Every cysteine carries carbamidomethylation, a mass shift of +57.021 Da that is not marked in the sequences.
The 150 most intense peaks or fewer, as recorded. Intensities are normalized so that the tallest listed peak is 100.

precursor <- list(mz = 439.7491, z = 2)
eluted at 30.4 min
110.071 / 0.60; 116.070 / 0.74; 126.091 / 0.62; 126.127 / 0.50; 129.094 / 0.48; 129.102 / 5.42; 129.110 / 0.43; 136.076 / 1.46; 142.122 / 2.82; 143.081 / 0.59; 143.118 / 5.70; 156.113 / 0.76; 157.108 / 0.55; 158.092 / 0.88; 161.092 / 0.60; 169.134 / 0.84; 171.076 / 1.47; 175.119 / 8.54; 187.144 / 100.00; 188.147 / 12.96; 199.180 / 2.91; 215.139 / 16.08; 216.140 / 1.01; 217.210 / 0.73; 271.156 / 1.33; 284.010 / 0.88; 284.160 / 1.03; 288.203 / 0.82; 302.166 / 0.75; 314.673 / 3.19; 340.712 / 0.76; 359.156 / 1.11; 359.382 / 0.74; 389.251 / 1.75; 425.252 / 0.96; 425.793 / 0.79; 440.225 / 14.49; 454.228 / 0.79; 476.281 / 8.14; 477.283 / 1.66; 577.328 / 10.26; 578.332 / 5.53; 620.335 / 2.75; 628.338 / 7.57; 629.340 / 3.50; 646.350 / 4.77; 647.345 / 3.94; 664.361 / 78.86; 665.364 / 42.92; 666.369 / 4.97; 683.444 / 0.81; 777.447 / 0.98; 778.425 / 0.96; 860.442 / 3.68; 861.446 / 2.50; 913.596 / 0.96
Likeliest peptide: TLSTSTLR - confident, 99%
Calculated mass: 877.4869 Da
Error: -3.7 ppm
Share of listed intensity explained: 79%
Bond coverage: 7 of 7
From protein: Little elongation complex subunit 1 (ICE1, Q9Y2F5)
Species: Homo sapiens
Measured neutral mass: 877.484 Da
Order not shown by the fragments: none
Peak assignments: 175.119 y1, 288.203 y2, 389.251 y3, 476.281 y4, 577.328 y5, 664.361 y6, 777.447 y7, 215.139 b2, 157.108 y1-H2O, 158.092 y1-NH3, 646.350 y6-H2O, 284.160 b3-H2O, 187.144 a2, 188.147 a2 13C, 216.140 b2 13C, 477.283 y4 13C, 578.332 y5 13C, 665.364 y6 13C, 666.369 y6 13C2

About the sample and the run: Sample origin: Homo sapiens. Proteolysis: trypsin. Fragmentation = HCD.